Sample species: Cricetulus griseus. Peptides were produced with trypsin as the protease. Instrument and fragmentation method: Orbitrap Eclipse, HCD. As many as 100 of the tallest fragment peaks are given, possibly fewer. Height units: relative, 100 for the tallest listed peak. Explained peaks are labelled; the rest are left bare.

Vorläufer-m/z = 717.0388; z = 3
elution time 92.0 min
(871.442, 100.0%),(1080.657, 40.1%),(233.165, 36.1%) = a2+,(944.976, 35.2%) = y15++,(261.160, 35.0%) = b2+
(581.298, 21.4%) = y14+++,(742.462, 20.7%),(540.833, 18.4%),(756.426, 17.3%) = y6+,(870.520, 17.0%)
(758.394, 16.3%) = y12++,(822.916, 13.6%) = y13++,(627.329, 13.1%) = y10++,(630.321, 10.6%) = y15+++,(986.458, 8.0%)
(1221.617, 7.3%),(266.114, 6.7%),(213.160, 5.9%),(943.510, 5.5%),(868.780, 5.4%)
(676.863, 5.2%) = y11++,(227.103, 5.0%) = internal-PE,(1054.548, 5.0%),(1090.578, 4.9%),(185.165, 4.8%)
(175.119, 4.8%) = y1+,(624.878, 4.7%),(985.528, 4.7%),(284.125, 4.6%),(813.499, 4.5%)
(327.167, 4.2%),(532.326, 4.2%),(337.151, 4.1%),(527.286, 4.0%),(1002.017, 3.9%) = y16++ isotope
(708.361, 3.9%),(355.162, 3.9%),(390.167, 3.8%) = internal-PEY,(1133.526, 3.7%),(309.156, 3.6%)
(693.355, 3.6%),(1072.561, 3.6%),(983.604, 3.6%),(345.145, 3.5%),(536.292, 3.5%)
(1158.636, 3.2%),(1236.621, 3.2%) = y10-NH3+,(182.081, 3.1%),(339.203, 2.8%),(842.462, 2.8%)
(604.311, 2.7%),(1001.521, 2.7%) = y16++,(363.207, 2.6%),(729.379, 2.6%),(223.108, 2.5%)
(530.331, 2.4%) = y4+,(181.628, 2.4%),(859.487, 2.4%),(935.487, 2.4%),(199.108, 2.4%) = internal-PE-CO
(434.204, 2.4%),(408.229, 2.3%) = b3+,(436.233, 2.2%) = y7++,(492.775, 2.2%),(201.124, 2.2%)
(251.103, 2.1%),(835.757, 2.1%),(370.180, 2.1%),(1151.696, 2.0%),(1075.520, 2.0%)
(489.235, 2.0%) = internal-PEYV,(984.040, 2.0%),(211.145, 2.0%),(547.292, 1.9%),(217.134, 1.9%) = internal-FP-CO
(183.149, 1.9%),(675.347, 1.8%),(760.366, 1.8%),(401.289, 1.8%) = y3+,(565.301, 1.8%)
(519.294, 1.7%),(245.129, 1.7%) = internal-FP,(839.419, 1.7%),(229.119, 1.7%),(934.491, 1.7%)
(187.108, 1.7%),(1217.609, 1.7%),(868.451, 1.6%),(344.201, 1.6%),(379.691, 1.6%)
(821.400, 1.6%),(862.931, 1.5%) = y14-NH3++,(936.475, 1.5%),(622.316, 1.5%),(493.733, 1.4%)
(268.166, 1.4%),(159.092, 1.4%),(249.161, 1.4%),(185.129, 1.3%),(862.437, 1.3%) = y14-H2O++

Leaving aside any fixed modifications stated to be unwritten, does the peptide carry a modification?
None to report.

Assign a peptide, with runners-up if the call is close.
FLFPEYVPERDPEELLR
Est. probability: 99%
Probably co-isolated: EGPAPLGAPLPIFR [z=2] - b3+ 284.125, b4+ 355.162, y4+ 532.326, b6+ 565.301, b8+ 693.355, y6+ 742.462, y7+ 813.499, y8+ 870.520, y9+ 983.604, y10+ 1080.657, y11+ 1151.696